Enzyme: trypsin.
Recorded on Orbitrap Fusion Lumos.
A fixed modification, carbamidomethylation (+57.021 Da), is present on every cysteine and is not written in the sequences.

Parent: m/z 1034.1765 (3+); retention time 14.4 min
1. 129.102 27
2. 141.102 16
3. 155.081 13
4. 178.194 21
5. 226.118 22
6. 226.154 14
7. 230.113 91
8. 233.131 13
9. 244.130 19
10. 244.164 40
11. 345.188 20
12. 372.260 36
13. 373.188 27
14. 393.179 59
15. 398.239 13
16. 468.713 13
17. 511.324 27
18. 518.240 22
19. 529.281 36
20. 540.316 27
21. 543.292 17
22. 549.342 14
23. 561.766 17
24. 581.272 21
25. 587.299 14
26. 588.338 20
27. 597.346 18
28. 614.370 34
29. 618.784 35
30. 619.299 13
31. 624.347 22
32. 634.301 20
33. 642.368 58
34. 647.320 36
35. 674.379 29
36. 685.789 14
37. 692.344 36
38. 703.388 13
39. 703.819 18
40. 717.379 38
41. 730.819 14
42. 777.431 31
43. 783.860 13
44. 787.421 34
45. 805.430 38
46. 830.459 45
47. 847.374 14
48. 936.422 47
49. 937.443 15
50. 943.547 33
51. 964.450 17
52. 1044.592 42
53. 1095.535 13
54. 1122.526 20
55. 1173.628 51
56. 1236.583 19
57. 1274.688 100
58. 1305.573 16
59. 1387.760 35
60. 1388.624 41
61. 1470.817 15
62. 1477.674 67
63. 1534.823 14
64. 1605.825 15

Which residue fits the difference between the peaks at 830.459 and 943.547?
Gap 113.088: leucine or isoleucine (L/I), residue mass 113.084.

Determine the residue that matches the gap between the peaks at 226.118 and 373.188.
The gap amounts to 147.070; the matching residue is phenylalanine (F) at residue mass 147.068.

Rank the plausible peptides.
  APGFGGFGSSAVSGGSTAAM[Oxidation]ITETIIETDKPK | 0.95

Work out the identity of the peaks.
y1-H2O at 129.102; a2 at 141.102; internal PG at 155.081; b3 at 226.118; y2-H2O at 226.154; internal DK at 244.130; y2 at 244.164; y3 at 372.260; b4 at 373.188; y5 at 588.338; b7 at 634.301; y6 at 717.379; y7 at 830.459; b10-H2O at 847.374; b11 at 936.422; y8 at 943.547; y9 at 1044.592; b13 at 1122.526; y10 at 1173.628; b15 at 1236.583; y11 at 1274.688; b16-H2O at 1305.573; y12 at 1387.760; b18-H2O at 1477.674; y13 at 1534.823; y14 at 1605.825

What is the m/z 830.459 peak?
You are looking at y7 at m/z 830.459, which corresponds to the last 7 residues (IETDKPK), charge 1+.

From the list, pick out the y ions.
y2, y3, y5, y6, y7, y8, y9, y10, y11, y12, y13 and y14.

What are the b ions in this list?
b3, b4, b7, b11, b13 and b15.